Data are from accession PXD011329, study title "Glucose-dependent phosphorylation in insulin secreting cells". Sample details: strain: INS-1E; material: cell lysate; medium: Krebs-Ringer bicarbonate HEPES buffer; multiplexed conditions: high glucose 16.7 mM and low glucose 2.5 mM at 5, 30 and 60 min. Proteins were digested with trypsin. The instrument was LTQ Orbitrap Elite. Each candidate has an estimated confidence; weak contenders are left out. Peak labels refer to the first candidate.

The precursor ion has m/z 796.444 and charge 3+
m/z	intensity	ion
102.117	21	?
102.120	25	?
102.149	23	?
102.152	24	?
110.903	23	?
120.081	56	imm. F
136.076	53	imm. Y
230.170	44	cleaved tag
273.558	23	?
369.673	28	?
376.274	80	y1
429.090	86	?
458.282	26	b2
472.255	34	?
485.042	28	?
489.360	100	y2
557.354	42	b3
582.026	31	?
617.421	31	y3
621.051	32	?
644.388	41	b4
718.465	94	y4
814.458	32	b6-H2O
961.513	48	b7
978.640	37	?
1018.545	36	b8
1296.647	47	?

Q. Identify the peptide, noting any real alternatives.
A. [+229.1629]-IDVSSTEGYDLFITQLK[+229.1629]
Certainty: 0.99

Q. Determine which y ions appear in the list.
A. y1, y2, y3 and y4.

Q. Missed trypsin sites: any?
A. Zero missed sites.

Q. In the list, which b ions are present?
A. b2, b3, b4, b7 and b8.